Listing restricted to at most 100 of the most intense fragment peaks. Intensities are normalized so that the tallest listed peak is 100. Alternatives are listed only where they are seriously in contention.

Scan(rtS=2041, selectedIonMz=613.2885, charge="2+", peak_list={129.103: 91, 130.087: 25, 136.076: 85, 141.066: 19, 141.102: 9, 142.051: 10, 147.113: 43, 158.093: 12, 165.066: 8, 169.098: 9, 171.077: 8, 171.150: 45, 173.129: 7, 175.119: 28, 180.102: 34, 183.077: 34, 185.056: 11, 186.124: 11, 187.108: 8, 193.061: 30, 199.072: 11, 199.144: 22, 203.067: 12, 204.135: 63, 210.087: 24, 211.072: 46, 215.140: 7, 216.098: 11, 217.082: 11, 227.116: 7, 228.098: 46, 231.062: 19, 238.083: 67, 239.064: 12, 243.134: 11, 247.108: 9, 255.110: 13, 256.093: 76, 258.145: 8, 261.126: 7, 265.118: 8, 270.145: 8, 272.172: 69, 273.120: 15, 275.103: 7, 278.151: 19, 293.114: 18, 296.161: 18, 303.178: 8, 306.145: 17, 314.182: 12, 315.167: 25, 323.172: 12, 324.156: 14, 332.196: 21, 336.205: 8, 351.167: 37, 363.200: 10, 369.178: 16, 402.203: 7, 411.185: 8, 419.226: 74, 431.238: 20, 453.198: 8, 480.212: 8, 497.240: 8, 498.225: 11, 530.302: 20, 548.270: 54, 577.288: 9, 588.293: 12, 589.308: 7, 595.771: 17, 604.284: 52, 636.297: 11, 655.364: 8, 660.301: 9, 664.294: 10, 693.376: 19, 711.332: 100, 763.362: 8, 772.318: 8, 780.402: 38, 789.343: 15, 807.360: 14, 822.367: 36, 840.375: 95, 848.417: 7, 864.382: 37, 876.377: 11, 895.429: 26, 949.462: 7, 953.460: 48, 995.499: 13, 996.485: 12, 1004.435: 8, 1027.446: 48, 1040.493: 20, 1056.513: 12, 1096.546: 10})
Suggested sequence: [Carbamidomethyl]-QSLEYESQGK (tentative, 60%); alternatively other (tentative, 40%)
Measured neutral mass: 1224.562 Da
Peaks accounted for:
* 711.332 = y6+
* 840.375 = y7+
* 129.103 = y1-H2O+
* 136.076 = imm(Y)
* 256.093 = b2-NH3+
* 419.226 = y4+
* 204.135 = y2+
* 548.270 = y5+
* 604.284 = precursor-H2O++
* 953.460 = y8+
* 147.113 = y1+
* 822.367 = y7-H2O+
* 130.087 = y1-NH3+
* 315.167 = y3-NH3+
* 332.196 = y3+
* 1040.493 = y9+
* 293.114 = internal EY
* 369.178 = b3-NH3+
* 273.120 = b2+
* 789.343 = b6-H2O+
* 807.360 = b6+
* 255.110 = b2-H2O+
* 314.182 = y3-H2O+
* 158.093 = a1+
* 876.377 = b7-H2O+
* 243.134 = internal LE
* 186.124 = y2-H2O+
* 199.072 = internal ES-H2O
* 498.225 = b4-NH3+
* 216.098 = internal SQ
* 217.082 = internal ES
* 660.301 = b5-H2O+
* 497.240 = b4-H2O+
* 265.118 = internal EY-CO
* 187.108 = y2-NH3+
* 1004.435 = b8-H2O+
* 402.203 = y4-NH3+
* 215.140 = internal LE-CO
* 275.103 = internal EY-H2O

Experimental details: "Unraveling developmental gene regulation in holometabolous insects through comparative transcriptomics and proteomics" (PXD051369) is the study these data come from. Sample source (organism): Bombyx mori. Recorded for this sample: material: whole animal; time: pupa, day 3 post-pupation; stage: pupa. Digestion was done with trypsin. The instrument in this experiment was Orbitrap Exploris 480; ions were fragmented by HCD.